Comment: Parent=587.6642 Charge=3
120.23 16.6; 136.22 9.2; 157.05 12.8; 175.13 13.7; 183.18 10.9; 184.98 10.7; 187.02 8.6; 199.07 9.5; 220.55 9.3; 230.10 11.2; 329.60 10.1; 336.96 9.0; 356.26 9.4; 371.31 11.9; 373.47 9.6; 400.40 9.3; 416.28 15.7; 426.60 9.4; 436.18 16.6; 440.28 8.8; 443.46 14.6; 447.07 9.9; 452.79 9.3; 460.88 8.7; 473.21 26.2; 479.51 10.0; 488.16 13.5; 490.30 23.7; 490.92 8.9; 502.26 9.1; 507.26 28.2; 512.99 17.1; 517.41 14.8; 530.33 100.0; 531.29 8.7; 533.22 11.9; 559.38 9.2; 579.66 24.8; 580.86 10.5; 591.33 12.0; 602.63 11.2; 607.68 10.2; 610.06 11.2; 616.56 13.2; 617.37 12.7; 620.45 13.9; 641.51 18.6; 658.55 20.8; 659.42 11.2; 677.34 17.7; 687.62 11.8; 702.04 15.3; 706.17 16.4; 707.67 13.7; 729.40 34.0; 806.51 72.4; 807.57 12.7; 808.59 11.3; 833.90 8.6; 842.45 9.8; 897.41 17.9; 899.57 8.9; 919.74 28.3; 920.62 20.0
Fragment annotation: {"175.13": "y1+", "183.18": "b3++", "416.28": "y4+", "436.18": "b4+", "473.21": "y5+", "507.26": "b5+", "530.33": "y6+", "531.29": "y6+ M+1", "616.56": "b12++", "620.45": "b6+", "658.55": "y7+", "677.34": "b7+", "729.40": "y8+", "806.51": "b8+", "807.57": "b8+ M+1", "842.45": "y9+"}
Candidates, best first:
1) (carb)-AHLAAIGELLAQGGAIGR [90%]
Modified residues: carbamylation on the N-terminus | Chemical formula: C76H129N25O23 | Monoisotopic mass: 1759.9693 Da | Precursor mass error: +0.8 ppm | Intensity explained: 41% | Backbone bonds with an ion: 13 of 17 | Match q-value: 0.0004 | Source protein: YicC family protein (KEC54_11470, A0AAX3WPE8) | Species: Methylorubrum extorquens | Residues whose order the peaks leave open: A1-L3, A15-G17

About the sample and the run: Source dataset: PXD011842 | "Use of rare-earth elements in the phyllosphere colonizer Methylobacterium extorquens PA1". This one is from Methylorubrum extorquens PA1. Recorded for this sample: strain: PA1; material: bacterial cells. Digest: trypsin. The peptide ions were fragmented by HCD; the mass spectrometer was Orbitrap Fusion. Expect fragment mass errors of up to 0.5 m/z.